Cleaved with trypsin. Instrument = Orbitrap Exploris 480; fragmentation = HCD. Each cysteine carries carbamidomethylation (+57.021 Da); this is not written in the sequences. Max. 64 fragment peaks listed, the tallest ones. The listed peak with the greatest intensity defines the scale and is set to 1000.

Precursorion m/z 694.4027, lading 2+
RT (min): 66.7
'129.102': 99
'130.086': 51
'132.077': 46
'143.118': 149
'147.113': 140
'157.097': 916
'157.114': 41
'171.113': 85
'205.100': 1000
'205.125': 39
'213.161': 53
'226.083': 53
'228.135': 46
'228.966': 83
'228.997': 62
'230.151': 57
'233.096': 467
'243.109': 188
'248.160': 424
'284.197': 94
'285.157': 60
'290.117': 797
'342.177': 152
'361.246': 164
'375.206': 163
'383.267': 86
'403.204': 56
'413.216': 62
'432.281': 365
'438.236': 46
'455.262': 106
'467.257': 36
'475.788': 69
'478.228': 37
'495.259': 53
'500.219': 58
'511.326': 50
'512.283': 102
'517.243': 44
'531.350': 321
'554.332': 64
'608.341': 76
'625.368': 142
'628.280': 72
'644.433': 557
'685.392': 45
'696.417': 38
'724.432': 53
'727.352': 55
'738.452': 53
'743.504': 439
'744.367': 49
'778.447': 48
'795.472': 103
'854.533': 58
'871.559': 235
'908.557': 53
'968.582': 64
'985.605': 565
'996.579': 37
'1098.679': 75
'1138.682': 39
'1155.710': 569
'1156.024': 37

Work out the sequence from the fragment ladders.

The precursor is at m/z 694.4027, its charge is 2+, and its neutral mass is 1386.791 Da.

y fragments, read from the C-terminus, starting with one water and one proton (19.018):
y1 147.113: +128.095 = K
y2 248.160: +101.047 = T
y3 361.246: +113.086 = L/I
y4 432.281: +71.035 = A
y5 531.350: +99.069 = V
y6 644.433: +113.083 = L/I
y7 743.504: +99.071 = V
y8 871.559: +128.055 = Q
y9 985.605: +114.046 = N
y10 1098.679: +113.074 = L/I
y11 1155.710: +57.031 = G
Gap from the last y ion to MH+: 232.09 = tentatively M + T, order unknown

b series from the N-terminal end, starting value H+ (1.007):
b2 233.096: +232.089 = tentatively M + T, order unknown
b3 290.117: +57.021 = G
b4 403.204: +113.087 = L/I
b5 517.243: +114.039 = N
b7 744.367: +227.124 = tentatively A + R, or L/I + N, or Q + V, order unknown

So far the sequence reads [232.089]GLNQVLVALTK, with masses in place of the unread parts. Any L could be I.

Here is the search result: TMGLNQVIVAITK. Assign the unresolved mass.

The gap of 232.089 is TM, calculated 232.088.
Peptide mass: 1386.790 Da (calculated).

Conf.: firm
Annotation:
| m/z | ion |
|---|---|
| 147.113 | y1 |
| 248.160 | y2 |
| 361.246 | y3 |
| 432.281 | y4 |
| 531.350 | y5 |
| 644.433 | y6 |
| 743.504 | y7 |
| 871.559 | y8 |
| 985.605 | y9 |
| 1098.679 | y10 |
| 1155.710 | y11 |
| 233.096 | b2 |
| 290.117 | b3 |
| 403.204 | b4 |
| 517.243 | b5 |
| 744.367 | b7 |
| 129.102 | y1-H2O |
| 130.086 | y1-NH3 |
| 230.151 | y2-H2O |
| 854.533 | y8-NH3 |
| 968.582 | y9-NH3 |
| 1138.682 | y11-NH3 |
| 500.219 | b5-NH3 |
| 628.280 | b6-NH3 |
| 727.352 | b7-NH3 |
| 205.100 | a2 |
| 375.206 | a4 |
| 685.392 | p-H2O²⁺ |
| 143.118 | int. GL-CO |
| 171.113 | int. GL |
| 213.161 | int. VI |
| 228.135 | int. LN |
| 243.109 | int. NQ |
| 284.197 | int. IVA |
| 285.157 | int. GLN |
| 342.177 | int. NQV |
| 383.267 | int. VIVA |
| 413.216 | int. GLNQ |
| 455.262 | int. LNQV |